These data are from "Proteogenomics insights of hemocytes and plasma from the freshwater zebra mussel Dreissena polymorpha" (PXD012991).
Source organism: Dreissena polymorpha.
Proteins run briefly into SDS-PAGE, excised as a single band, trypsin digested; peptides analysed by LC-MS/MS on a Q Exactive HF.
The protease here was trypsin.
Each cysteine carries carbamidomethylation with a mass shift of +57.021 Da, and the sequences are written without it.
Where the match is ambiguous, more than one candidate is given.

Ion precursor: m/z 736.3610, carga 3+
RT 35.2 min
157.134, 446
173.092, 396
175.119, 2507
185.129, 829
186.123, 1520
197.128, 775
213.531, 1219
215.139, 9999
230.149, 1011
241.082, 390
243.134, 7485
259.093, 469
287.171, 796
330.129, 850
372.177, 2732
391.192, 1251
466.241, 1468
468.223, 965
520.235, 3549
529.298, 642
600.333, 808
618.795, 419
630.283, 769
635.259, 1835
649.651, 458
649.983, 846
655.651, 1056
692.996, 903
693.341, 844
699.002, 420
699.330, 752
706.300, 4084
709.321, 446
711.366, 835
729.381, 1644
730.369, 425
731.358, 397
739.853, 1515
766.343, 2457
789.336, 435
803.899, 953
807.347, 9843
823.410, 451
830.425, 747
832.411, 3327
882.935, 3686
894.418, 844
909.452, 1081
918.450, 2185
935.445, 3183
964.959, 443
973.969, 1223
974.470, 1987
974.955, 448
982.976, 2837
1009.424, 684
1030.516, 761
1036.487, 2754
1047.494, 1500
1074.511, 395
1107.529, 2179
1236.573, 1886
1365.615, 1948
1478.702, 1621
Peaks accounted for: y1 +R (175.119); y3 +SE (391.192); y4 +E (520.235); y5 +D (635.259); y6 +A (706.300); y7 +T (807.347); y8 +K (935.445); y8++ (468.223); y9 +T (1036.487); y10 +A (1107.529); y11 +E (1236.573); y11++ (618.795); y12 +E (1365.615); y13 +L (1478.702); y13++ (739.853); y14++ +K (803.899); y15++ +G (832.411); y16++ +T (882.935); y17++ +A (918.450); y18++ +E (982.976); y18+++ (655.651); y19++ +E (1047.494); b2 +LE (243.134); b3 +E (372.177); b7 (729.381); y7-H2O (789.336); y15-H2O++ (823.410); y17-H2O++ (909.452); y18-H2O++ (973.969); y18-NH3++ (974.470); b7-H2O (711.366); a2 (215.139); AT internal (173.092); GK internal (186.123); TK internal (230.149); EE-H2O internal (241.082); EE internal (259.093); TGK internal (287.171); EEA internal (330.129)
Call: LEEATGKLEEATKTADESER (prob. 99%)
Modified residues: none | Formula: C90H151N25O39 | Monoisotopic mass: 2206.0601 Da | Error: +0.5 ppm | Cleavages seen: 18 of 19 | Protein's organism: Dreissena polymorpha | Precursor neutral mass: 2206.061 Da | Order taken from the database: S18-E19